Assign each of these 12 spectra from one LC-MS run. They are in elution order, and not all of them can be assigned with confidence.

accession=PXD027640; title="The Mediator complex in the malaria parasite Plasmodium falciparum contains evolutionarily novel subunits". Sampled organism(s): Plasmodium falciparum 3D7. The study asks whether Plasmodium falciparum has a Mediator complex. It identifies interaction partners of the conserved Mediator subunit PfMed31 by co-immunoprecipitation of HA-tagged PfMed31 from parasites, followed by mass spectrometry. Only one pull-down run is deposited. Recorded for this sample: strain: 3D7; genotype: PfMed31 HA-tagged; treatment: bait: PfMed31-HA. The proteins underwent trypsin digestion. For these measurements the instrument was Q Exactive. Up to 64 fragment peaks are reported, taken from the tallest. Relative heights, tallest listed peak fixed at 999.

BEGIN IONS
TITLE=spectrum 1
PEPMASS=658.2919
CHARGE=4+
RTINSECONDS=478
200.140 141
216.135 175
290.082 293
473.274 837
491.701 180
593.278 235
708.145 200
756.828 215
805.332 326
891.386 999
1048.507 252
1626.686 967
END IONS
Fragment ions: none
Candidate: no reliable match

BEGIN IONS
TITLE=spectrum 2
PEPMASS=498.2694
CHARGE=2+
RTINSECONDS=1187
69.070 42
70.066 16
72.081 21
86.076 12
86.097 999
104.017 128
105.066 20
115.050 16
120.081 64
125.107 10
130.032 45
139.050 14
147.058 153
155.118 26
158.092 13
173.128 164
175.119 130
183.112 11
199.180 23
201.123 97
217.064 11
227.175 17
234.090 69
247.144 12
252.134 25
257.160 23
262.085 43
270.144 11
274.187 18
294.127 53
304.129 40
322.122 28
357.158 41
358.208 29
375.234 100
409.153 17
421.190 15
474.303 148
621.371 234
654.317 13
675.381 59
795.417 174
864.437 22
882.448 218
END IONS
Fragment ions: 175.12 = y1 +R, 274.19 = y2 +V, 375.23 = y3 +T, 474.30 = y4 +V, 621.37 = y5 +F, 795.42 = y6 +C(pam), 882.45 = y7 +S, 201.12 = b2 +IS, 158.09 = y1-NH3, 257.16 = y2-NH3, 358.21 = y3-NH3, 864.44 = y7-H2O, 183.11 = b2-H2O, 357.16 = b3-H2O, 173.13 = a2, 234.09 = int SC(pam)-CO, 247.14 = int FV, 262.09 = int SC(pam), 294.13 = int C(pam)F-CO, 322.12 = int C(pam)F, 409.15 = int SC(pam)F, 421.19 = int C(pam)FV, 72.08 = Imm-V, 86.10 = Imm-L/I, 120.08 = Imm-F
Candidate: ISC(pam)FVTVR (likely, 75%)

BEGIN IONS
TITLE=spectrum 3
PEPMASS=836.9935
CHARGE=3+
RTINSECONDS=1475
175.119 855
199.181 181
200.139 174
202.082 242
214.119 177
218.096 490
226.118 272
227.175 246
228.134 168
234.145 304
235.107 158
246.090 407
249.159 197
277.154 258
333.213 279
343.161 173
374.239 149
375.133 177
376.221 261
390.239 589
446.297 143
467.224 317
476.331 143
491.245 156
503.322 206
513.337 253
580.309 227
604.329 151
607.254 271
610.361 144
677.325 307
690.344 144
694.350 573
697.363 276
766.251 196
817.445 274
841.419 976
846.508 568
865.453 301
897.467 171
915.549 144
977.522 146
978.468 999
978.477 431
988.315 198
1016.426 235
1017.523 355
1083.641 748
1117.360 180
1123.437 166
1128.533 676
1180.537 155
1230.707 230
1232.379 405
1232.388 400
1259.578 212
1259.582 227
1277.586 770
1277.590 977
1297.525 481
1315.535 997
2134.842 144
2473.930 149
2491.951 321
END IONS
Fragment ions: 175.12 = y1 +R, 467.22 = y3 +YE, 580.31 = y4 +I, 694.35 = y5 +N, 841.42 = y6 +F, 978.48 = y7 +H, 1180.54 = y9 +SD, 1277.59 = y10 +P, 2134.84 = y17, 246.09 = b2 +NM, 375.13 = b3 +E, 988.32 = b8, 1117.36 = b9 +E, 1232.39 = b10 +D, 766.25 = b13(2+) +PSD, 677.33 = y5-NH3, 1259.58 = y10-H2O, 1123.44 = y18-H2O(2+), 218.10 = a2
Candidate: NMESNKMDEDPSDHFNIYER with a calcium ion in place of two protons (+37.947 Da); the site is not settled (very likely, 90%)
From protein: DnaJ protein, putative (PF3D7_0629200, C6KTC7)
Protein's organism: Plasmodium falciparum

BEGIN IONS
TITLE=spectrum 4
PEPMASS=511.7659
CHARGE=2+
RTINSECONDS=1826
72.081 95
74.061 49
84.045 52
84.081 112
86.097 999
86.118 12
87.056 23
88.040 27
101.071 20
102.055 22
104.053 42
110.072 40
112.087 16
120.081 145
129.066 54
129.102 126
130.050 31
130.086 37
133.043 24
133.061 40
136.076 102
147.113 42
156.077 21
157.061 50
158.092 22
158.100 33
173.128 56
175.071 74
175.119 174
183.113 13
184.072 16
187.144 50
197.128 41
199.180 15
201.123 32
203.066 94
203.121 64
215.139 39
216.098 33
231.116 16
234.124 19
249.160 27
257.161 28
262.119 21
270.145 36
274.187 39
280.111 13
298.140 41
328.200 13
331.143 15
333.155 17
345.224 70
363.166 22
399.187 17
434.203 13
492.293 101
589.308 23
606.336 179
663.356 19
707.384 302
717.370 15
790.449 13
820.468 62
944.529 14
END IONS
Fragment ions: 175.12 = y1 +R, 274.19 = y2 +V, 345.22 = y3 +A, 492.29 = y4 +F, 606.34 = y5 +N, 707.38 = y6 +T, 820.47 = y7 +L, 203.07 = b2 +N(deam)S, 158.09 = y1-NH3, 257.16 = y2-NH3, 328.20 = y3-NH3, 589.31 = y5-NH3, 298.14 = b3-H2O, 399.19 = b4-H2O, 88.04 = a1, 175.07 = a2, 173.13 = int SL-CO, 183.11 = int SL-H2O, 187.14 = int LT-CO, 197.13 = int LT-H2O, 201.12 = int SL, 215.14 = int LT, 216.10 = int TN, 234.12 = int NF-CO, 262.12 = int NF, 333.16 = int NFA, 363.17 = int TNF, 434.20 = int TNFA, 72.08 = Imm-V, 74.06 = Imm-T, 86.10 = Imm-L/I, 87.06 = Imm-N, 112.09 = Imm-R-NH3, 120.08 = Imm-F
Candidate: N(deam)SLTNFAVR (near certain, 98%)
Modifications: deamidation on N1
Theoretical neutral mass: 1021.5193 Da
Share of listed intensity explained: 72%
From protein: Large ribosomal subunit protein uL4 (PF3D7_0507100, Q8I431)
Protein's organism: Plasmodium falciparum

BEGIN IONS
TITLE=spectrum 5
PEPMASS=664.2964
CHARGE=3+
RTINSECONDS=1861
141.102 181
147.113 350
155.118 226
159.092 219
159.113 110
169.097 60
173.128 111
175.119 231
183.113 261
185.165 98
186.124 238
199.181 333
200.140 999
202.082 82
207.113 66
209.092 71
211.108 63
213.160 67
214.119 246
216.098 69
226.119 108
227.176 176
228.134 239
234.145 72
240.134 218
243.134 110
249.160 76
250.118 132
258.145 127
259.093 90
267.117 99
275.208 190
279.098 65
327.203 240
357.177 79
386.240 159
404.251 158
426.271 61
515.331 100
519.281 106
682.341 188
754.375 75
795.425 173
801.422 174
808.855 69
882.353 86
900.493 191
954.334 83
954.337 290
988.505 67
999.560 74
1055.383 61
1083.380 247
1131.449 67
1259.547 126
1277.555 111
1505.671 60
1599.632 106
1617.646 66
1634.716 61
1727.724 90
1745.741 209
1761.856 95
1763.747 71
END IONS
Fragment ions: 147.11 = y1 +K, 275.21 = y2 +K, 404.25 = y3 +E, 519.28 = y4 +D, 682.34 = y5 +Y, 795.43 = y6 +L, 1277.56 = y10, 1505.67 = y12 +LD, 1634.72 = y13 +E, 1763.75 = y14 +E, 228.13 = b2 +NI, 357.18 = b3 +E, 954.34 = b8, 1083.38 = b9 +E, 386.24 = y3-H2O, 1259.55 = y10-H2O, 808.86 = y13-H2O(2+), 1745.74 = y14-H2O, 211.11 = b2-NH3, 200.14 = a2, 1055.38 = a9, 199.18 = int IL-CO, 227.18 = int IL, 240.13 = int EK-H2O, 243.13 = int IE, 258.15 = int EK, 259.09 = int EE, 279.10 = int YD
Candidate: NIEELDSDEILYDEKK with a calcium ion in place of two protons (+37.947 Da) (unlocalised) (very likely, 90%)
From protein: Mediator of RNA polymerase II transcription subunit 7 (PF3D7_0822100, Q8IB55)
Protein's organism: Plasmodium falciparum

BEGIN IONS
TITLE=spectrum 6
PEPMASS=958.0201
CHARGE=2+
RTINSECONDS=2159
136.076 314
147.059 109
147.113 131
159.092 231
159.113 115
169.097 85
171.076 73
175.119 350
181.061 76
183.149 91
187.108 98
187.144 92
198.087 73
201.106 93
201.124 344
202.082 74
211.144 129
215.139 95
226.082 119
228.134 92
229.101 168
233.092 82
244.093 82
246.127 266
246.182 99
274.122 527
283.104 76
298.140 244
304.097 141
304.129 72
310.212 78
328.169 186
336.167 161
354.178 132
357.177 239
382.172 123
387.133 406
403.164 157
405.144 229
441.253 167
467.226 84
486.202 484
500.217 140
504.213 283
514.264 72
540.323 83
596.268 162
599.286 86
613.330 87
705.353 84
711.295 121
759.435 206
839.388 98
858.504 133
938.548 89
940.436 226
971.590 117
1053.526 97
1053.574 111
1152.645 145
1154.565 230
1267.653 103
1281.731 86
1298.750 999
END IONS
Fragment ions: 147.11 = y1 +K, 246.18 = y2 +V, 759.44 = y7, 858.50 = y8 +V, 971.59 = y9 +L, 1298.75 = y12 +PMV, 274.12 = b2 +VC(pam), 403.16 = b3 +E, 504.21 = b4 +T, 1281.73 = y12-NH3, 486.20 = b4-H2O, 599.29 = b5-H2O, 246.13 = a2, 328.17 = int PMV, 387.13 = int C(pam)ET-H2O, 405.14 = int C(pam)ET, 441.25 = int IPMV, 540.32 = int PMVLV
Candidate: VC(pam)ETIPMVLVGNKVDVK (likely, 75%)

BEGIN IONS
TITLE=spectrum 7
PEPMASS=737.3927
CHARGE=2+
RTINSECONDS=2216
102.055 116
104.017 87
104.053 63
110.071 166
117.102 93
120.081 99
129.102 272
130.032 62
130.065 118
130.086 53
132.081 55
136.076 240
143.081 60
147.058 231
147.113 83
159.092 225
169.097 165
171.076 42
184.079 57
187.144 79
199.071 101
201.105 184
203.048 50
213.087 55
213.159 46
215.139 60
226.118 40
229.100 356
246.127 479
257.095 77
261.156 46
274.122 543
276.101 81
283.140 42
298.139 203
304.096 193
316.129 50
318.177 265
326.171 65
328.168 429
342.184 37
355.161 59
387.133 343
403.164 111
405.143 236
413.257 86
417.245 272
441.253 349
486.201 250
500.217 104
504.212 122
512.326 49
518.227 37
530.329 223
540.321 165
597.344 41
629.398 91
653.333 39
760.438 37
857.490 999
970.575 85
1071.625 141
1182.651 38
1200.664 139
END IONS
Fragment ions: 147.11 = y1 +K, 261.16 = y2 +N, 318.18 = y3 +G, 417.25 = y4 +V, 530.33 = y5 +L, 629.40 = y6 +V, 760.44 = y7 +M, 857.49 = y8 +P, 970.58 = y9 +I, 1071.63 = y10 +T, 1200.66 = y11 +E, 274.12 = b2 +VC(pam), 403.16 = b3 +E, 504.21 = b4 +T, 129.10 = y1-H2O, 130.09 = y1-NH3, 1182.65 = y11-H2O, 486.20 = b4-H2O, 246.13 = a2, 187.14 = int TI-CO, 201.11 = int PM-CO, 213.16 = int VL, 215.14 = int TI, 229.10 = int PM, 276.10 = int C(pam)E-CO, 304.10 = int C(pam)E, 328.17 = int PMV, 342.18 = int IPM, 387.13 = int C(pam)ET-H2O, 405.14 = int C(pam)ET, 441.25 = int IPMV, 518.23 = int C(pam)ETI, 540.32 = int PMVLV, 597.34 = int PMVLVG, 102.06 = Imm-E, 104.05 = Imm-M
Candidate: VC(pam)ETIPMVLVGNK (likely, 75%)

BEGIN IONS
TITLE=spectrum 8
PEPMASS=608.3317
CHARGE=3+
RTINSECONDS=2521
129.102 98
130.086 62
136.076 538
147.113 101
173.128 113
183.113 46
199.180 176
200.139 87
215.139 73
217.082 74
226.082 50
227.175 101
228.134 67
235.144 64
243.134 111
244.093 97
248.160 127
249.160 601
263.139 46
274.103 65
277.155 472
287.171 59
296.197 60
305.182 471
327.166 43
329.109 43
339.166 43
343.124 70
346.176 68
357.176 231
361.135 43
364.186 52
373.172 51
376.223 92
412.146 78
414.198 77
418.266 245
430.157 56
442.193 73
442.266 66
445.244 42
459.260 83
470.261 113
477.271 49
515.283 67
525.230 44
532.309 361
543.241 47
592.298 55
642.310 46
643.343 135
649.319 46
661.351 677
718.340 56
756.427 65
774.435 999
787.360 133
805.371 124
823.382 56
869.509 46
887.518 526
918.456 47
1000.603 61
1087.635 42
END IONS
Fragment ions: 147.11 = y1 +K, 248.16 = y2 +T, 305.18 = y3 +G, 418.27 = y4 +I, 532.31 = y5 +N, 661.35 = y6 +E, 774.44 = y7 +L, 887.52 = y8 +I, 1000.60 = y9 +I, 1087.64 = y10 +S, 277.16 = b2 +LY, 376.22 = b3 +V, 477.27 = b4 +T, 592.30 = b5 +D, 649.32 = b6 +G, 823.38 = b8 +SS, 129.10 = y1-H2O, 130.09 = y1-NH3, 287.17 = y3-H2O, 515.28 = y5-NH3, 643.34 = y6-H2O, 756.43 = y7-H2O, 869.51 = y8-H2O, 459.26 = b4-H2O, 718.34 = b7-H2O, 805.37 = b8-H2O, 918.46 = b9-H2O, 249.16 = a2, 199.18 = int II-CO, 200.14 = int NI-CO, 215.14 = int LE-CO, 217.08 = int TD, 226.08 = int EN-H2O, 227.18 = int II, 228.13 = int NI, 235.14 = int YV-CO, 243.13 = int LE, 244.09 = int EN, 263.14 = int YV, 274.10 = int TDG, 339.17 = int LEN-H2O, 346.18 = int YVT-H2O, 357.18 = int LEN, 361.14 = int TDGS, 364.19 = int YVT, 373.17 = int VTDG, 414.20 = int ENIG, 470.26 = int ILEN, 136.08 = Imm-Y
Candidate: LYVTDGSSIILENIGTK (near certain, 99%)
Modifications: none
Theoretical neutral mass: 1821.9724 Da
Share of listed intensity explained: 89%
From protein: Dolichyl-phosphate-mannose--protein mannosyltransferase, putative (PF3D7_1010700, Q8IJT8)
Protein's organism: Plasmodium falciparum
Peptide ends: one end was not made by the enzyme

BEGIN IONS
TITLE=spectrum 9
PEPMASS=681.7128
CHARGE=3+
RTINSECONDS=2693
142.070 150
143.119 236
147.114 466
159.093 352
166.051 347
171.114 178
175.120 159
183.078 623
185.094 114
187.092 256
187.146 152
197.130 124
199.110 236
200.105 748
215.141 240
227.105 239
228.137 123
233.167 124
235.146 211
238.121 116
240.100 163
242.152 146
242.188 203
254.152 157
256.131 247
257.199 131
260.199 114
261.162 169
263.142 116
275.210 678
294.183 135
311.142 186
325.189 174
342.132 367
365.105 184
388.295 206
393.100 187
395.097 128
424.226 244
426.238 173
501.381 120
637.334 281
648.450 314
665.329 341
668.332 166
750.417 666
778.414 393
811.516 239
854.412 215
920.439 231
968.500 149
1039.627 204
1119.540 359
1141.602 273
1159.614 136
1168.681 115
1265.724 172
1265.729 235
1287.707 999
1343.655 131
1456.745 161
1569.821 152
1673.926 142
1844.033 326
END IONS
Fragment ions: none
Candidate: not identified

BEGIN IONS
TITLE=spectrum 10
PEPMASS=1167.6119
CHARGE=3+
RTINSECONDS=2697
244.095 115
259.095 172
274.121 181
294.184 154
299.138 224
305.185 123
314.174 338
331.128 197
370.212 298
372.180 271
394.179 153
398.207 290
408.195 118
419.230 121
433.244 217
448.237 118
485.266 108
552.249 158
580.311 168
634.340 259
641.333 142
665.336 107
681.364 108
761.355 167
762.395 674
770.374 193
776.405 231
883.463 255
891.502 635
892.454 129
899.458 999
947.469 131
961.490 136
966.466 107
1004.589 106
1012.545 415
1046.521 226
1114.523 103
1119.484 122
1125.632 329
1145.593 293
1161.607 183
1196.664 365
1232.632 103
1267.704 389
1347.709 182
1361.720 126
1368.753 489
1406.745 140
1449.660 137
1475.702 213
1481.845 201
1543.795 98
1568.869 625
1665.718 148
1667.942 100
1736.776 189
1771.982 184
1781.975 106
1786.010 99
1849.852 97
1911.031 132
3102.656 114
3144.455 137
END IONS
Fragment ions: 448.24 = y3 +LC(cam)R, 634.34 = y5 +SV, 762.40 = y6 +Q, 899.46 = y7 +H, 1012.55 = y8 +I, 1125.63 = y9 +L, 1196.66 = y10 +A, 1267.70 = y11 +A, 1368.75 = y12 +T, 1481.85 = y13 +L, 1568.87 = y14 +S, 1667.94 = y15 +V, 1781.98 = y16 +N, 891.50 = y16(2+), 1911.03 = y17 +E, 299.14 = b3 +SPN, 398.21 = b4 +V, 641.33 = b6 +KD, 770.37 = b7 +E, 883.46 = b8 +I, 1046.52 = b9 +Y, 1145.59 = b10 +V, 1232.63 = b11 +S, 1475.70 = b14 +GAD, 370.21 = a4, 244.10 = int EN, 331.13 = int SGAD
Candidate: SPNVKDEIYVSGADIENVSLTAALIHQSVLC(cam)R at M+2 (very likely, 90%)
Modifications: carbamidomethylation on C31
Theoretical neutral mass: 3497.7824 Da
Share of listed intensity explained: 60%
From protein: 60S ribosomal protein L6, putative (PF3D7_1323100, Q8IE85)
Protein's organism: Plasmodium falciparum

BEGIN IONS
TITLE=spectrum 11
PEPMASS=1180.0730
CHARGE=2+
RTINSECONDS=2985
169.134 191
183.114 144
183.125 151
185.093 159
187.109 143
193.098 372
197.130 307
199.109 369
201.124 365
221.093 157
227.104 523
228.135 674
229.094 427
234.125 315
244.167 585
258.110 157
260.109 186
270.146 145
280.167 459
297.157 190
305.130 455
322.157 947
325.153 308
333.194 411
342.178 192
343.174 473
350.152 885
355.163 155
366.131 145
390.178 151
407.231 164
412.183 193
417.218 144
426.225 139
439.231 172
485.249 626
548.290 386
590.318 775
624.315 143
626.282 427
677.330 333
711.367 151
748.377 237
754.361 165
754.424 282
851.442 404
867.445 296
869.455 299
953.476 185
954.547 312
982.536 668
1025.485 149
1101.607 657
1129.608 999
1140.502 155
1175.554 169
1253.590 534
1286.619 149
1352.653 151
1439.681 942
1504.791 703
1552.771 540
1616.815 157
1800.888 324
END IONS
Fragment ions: 548.29 = y4, 677.33 = y5 +E, 748.38 = y6 +A, 1025.49 = y8 +NY, 1140.50 = y9 +D, 1253.59 = y10 +I, 1352.65 = y11 +V, 1439.68 = y12 +S, 1552.77 = y13 +I, 229.09 = b3 +GNG, 342.18 = b4 +L, 325.15 = b4-NH3, 412.18 = b5-NH3, 366.13 = int SYD
Candidate: GNGLSYDVISVIDNYAEC(cam)IQK at M+1 (near certain, 98%)
Modifications: carbamidomethylation on C18
Theoretical neutral mass: 2357.1209 Da
Share of listed intensity explained: 21%
From protein: Mannose-6-phosphate isomerase, putative (PF3D7_0801800, Q8IAL6)
Protein's organism: Plasmodium falciparum

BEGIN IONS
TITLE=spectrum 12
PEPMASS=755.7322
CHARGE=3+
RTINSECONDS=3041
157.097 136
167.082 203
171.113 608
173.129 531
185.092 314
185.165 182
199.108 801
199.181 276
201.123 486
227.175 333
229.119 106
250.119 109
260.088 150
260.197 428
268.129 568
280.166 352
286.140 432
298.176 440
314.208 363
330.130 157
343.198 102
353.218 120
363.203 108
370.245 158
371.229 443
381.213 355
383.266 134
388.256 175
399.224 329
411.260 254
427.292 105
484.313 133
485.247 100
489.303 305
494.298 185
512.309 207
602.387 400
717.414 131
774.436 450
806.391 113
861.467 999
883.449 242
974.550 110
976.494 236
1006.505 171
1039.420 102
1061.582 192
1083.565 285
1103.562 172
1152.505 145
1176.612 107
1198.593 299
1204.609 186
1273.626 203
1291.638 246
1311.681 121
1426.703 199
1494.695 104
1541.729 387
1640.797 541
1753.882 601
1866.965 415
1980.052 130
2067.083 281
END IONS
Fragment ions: 260.20 = y2 +LK, 388.26 = y3 +Q, 489.30 = y4 +T, 602.39 = y5 +L, 717.41 = y6 +D, 774.44 = y7 +G, 861.47 = y8 +S, 974.55 = y9 +L, 1061.58 = y10 +S, 1198.59 = y11 +D(na), 1311.68 = y12 +I, 1426.70 = y13 +D, 1541.73 = y14 +D, 1640.80 = y15 +V, 1753.88 = y16 +L, 1866.97 = y17 +L, 1980.05 = y18 +L, 2067.08 = y19 +S, 199.11 = b2 +TP, 286.14 = b3 +S, 399.22 = b4 +L, 512.31 = b5 +L, 1204.61 = b11, 1291.64 = b12 +S, 370.25 = y3-H2O, 371.23 = y3-NH3, 268.13 = b3-H2O, 381.21 = b4-H2O, 494.30 = b5-H2O, 1273.63 = b12-H2O, 171.11 = a2, 484.31 = a5, 1176.61 = a11, 157.10 = int PS-CO, 167.08 = int PS-H2O, 173.13 = int SL-CO, 185.09 = int PS, 199.18 = int LL-CO, 201.12 = int SL, 227.18 = int LL, 229.12 = int DI, 260.09 = int SGD, 280.17 = int PSL-H2O, 298.18 = int PSL, 314.21 = int SLL, 330.13 = int VDD, 343.20 = int LTQ, 411.26 = int PSLL, 427.29 = int SLLL
Candidate: TPSLLLVDDIDSLSGDLTQLK and a sodium ion in place of a proton (+21.982 Da), position not fixed by the fragments (very likely, 90%)
From protein: DnaJ homolog subfamily C member 16 (PF3D7_1108700, Q8IIR6)
Protein's organism: Plasmodium falciparum